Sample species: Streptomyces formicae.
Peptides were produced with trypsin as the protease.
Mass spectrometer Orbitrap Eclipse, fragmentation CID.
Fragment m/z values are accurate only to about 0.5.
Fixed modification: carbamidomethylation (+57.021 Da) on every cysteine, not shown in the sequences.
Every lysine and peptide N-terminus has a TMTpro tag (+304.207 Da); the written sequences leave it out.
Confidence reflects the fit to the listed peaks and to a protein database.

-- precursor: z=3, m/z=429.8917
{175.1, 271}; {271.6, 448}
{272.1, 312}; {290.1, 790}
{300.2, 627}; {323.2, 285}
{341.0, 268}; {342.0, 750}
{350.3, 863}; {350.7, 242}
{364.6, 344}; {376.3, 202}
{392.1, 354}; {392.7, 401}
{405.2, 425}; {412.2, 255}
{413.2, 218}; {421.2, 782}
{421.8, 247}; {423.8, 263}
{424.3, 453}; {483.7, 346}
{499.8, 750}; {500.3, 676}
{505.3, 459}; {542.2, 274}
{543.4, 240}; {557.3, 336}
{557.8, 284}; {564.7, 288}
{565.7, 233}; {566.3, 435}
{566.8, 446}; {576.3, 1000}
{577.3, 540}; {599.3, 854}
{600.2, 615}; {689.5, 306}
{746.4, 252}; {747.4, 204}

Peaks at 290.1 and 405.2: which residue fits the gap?
Delta = 115.1; match: aspartate (D) (residue mass 115.0).

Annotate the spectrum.
y1 175.1, y2 290.1, y3 405.2, y4 542.2, y4++ 271.6, y5 599.3, y5++ 300.2, y7++ 392.7, b1 376.3, b2 505.3, b3 576.3, b4 689.5, b5 746.4, b7++ 499.8, b8++ 557.3

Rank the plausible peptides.
AEALGHDDR
Assignment confidence: very high, 99%
Close rivals: none

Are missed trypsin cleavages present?
None present.

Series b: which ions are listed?
b1, b2, b3, b4, b5, b7 and b8.

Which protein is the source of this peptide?
UDP-glucose 6-dehydrogenase (KY5_3218c, A0A291Q9N8), residues 247 to 255.